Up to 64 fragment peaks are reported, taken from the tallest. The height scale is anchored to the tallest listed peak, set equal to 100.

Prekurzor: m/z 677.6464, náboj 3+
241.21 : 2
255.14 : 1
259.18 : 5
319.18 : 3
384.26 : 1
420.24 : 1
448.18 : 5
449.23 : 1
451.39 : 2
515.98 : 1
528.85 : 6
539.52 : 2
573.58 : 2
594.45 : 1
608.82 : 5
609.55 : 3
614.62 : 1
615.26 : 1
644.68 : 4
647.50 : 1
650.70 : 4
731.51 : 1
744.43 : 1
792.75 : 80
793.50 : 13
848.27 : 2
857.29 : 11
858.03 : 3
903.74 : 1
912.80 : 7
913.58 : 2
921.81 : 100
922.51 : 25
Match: [Acetyl]-M[Oxidation]EEPQAAADVSLHNFSAR - very high, 99%
Modifications: acetylation on the N-terminus and oxidation on M1; Molecular formula: C85H131N25O31S; Precursor error: +0.5 ppm; Bond coverage: 5 of 17; Precursor neutral mass: 2029.917 Da
Fragment annotation: 644.68 (y12++), 792.75 (y15++ +PQA), 528.85 (y15+++), 857.29 (y16++ +E), 921.81 (y17++ +E), 319.18 (b2 +[Acetyl]-M[Oxidation]E), 448.18 (b3 +E), 650.70 (b12++), 449.23 (b3 M+1)

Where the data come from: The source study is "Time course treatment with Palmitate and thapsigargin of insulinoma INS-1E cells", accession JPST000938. Sample: Rattus rattus. Sample conditions: material: INS-1E insulinoma cells; strain: INS-1E. The peptides result from digestion with trypsin. Instrument and fragmentation method: LTQ Orbitrap Velos, CID. Fragment tolerance: 0.5 m/z.